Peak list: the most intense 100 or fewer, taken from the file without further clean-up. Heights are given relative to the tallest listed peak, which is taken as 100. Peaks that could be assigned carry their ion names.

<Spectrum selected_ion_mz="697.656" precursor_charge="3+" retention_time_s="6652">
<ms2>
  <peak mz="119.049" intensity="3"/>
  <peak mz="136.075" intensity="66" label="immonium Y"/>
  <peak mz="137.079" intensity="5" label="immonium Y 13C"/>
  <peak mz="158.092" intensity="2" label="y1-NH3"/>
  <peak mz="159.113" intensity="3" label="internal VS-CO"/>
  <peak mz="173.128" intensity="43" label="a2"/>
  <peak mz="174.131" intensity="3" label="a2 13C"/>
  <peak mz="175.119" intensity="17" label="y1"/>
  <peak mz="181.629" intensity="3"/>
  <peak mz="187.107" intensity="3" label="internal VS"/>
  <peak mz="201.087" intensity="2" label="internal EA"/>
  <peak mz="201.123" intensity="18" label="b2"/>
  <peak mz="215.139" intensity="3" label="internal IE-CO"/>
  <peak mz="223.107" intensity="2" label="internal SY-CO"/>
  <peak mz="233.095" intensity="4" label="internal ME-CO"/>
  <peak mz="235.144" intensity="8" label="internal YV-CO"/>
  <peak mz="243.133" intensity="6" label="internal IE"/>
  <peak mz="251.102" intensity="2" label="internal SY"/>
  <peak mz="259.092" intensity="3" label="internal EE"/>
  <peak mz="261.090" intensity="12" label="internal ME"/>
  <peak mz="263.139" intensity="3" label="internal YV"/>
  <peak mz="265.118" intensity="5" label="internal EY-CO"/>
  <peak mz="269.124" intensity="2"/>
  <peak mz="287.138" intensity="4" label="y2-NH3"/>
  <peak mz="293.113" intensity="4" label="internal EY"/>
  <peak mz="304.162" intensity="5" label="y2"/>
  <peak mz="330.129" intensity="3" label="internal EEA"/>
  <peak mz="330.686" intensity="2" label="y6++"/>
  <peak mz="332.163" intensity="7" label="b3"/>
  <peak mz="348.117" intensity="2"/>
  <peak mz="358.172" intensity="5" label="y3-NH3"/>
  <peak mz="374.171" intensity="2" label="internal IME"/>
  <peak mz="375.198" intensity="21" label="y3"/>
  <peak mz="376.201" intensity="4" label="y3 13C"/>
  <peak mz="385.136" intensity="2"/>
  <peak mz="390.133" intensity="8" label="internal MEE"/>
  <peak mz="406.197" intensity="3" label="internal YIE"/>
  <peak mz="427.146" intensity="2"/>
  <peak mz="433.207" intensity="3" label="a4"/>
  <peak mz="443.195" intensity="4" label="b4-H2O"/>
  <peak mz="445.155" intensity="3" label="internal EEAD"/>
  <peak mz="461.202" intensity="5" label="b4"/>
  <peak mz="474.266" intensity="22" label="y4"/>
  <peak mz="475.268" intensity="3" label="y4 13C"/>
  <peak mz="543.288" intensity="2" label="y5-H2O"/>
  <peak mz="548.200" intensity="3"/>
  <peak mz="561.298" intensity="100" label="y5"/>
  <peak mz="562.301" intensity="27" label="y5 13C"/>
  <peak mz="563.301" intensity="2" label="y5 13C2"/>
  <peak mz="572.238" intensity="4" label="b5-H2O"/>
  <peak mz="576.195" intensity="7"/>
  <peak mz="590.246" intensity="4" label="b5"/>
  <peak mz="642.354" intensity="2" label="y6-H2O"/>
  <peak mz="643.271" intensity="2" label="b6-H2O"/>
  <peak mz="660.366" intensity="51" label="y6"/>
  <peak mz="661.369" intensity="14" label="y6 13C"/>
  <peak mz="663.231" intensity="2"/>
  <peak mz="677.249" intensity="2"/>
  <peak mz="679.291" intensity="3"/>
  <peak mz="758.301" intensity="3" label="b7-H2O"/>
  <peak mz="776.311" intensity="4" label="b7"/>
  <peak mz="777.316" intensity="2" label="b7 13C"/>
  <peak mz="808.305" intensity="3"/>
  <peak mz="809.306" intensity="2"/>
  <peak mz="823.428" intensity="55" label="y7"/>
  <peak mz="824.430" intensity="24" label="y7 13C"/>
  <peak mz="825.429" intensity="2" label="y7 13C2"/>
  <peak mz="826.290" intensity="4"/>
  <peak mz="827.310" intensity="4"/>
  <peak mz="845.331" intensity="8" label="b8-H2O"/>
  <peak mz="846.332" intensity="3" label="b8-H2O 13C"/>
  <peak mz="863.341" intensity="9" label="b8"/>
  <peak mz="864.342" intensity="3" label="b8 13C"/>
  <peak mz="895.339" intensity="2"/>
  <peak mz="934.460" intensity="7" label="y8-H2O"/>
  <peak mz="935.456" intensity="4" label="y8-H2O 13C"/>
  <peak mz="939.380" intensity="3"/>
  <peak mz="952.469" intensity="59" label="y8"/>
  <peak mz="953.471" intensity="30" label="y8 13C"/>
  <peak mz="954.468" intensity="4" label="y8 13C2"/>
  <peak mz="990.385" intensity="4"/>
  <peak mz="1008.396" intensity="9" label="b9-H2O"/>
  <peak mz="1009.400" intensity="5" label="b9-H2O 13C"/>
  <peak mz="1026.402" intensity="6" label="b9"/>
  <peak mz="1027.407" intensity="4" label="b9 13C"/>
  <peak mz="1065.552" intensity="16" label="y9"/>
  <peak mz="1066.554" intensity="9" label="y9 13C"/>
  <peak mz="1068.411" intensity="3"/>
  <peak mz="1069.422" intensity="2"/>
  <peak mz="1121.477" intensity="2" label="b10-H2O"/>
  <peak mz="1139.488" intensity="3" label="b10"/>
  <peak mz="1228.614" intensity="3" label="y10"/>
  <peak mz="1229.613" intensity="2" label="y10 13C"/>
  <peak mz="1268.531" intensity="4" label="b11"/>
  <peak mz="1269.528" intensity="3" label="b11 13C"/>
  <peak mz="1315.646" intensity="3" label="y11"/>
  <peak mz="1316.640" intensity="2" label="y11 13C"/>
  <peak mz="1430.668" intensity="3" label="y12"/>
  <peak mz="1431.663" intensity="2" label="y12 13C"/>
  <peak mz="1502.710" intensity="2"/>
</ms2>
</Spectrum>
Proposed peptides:
1. SIMEEADSYIEYVSVAER, probability 99%
Formula: C90H139N21O34S
Monoisotopic mass: 2089.9514 Da
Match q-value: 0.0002
From protein: DEAD-box ATP-dependent RNA helicase 35 (RH35, Q9LU46)
Organism: Arabidopsis thaliana
Measured neutral mass: 2089.946 Da

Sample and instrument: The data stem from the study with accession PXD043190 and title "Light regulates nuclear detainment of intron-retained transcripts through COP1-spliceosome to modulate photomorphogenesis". Organism: Arabidopsis thaliana. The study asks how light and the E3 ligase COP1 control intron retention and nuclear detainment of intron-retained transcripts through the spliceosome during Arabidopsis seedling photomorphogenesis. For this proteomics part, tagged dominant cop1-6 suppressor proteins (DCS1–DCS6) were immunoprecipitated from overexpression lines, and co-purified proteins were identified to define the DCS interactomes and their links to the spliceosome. Experimental condition: genotype: DCS2 overexpression (YFP tag); treatment: immunoprecipitation bait DCS2 (YFP tag). Protease: trypsin. The fragmentation method was HCD, and the measurements were made on Orbitrap Fusion.